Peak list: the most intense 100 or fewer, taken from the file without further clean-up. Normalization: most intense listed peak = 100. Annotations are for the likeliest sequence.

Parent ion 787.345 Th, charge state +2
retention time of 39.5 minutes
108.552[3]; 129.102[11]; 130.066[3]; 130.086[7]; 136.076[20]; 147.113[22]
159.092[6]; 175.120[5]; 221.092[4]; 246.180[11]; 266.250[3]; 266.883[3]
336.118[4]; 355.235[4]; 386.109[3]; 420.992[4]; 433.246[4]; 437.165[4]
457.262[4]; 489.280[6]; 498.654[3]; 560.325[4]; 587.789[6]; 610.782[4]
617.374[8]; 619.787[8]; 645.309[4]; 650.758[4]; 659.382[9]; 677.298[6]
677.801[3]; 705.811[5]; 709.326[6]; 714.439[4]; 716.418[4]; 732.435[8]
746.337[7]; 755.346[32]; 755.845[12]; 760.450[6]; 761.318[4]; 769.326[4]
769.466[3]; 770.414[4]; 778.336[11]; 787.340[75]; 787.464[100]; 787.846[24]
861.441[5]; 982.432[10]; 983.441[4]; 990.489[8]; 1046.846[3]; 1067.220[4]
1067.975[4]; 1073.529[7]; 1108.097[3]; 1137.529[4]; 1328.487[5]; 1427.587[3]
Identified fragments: y1 +K 147.113 | y2 +V 246.180 | y4 +GW 489.280 | y5 +K 617.374 | y7 +ED 861.441 | y8 +E 990.489 | y9 +M(ox) 1137.529 | y10++ +T 619.787 | y11++ +D 677.298 | y12++ +G 705.811 | b2 +YG 221.092 | b3 +D 336.118 | b4 +T 437.165 | b12 1427.587 | y1-H2O 129.102 | y1-NH3 130.086 | y9-CH4SO 1073.529 | y10-CH4SO++ 587.789 | y10-H2O++ 610.782 | precursor-CH4SO++ 755.346 | precursor-H2O++ 778.336 | precursor++ 787.340 | imm(Y) 136.076 | imm(W) 159.092 | y11++ iso1 677.801 | precursor-CH4SO++ iso1 755.845 | precursor++ iso1 787.846
Top candidate: YGDTM(ox)EEDKGWVK
Reliability: 99%
Calculated mass: 1572.6766 Da | Bond coverage: 10 of 12 | Precursor neutral mass: 1572.675 Da | Residues the ladder does not order: E7-D8, G10-W11

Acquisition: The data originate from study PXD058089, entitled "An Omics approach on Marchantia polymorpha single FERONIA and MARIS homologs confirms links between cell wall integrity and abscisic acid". The sample is from Marchantia polymorpha. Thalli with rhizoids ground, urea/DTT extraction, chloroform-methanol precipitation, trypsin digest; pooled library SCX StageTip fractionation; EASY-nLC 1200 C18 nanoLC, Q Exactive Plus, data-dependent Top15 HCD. Conditions of this sample: run type: fraction series; material: thallus with rhizoids; pooled conditions: Tak-1, Tak-2, Mpfer-1, Mpmri-1; extract: strong cation exchange fractionation; fraction: SCX fraction 6. Digested with trypsin. Fragmentation was carried out by HCD, with Q Exactive Plus as the instrument.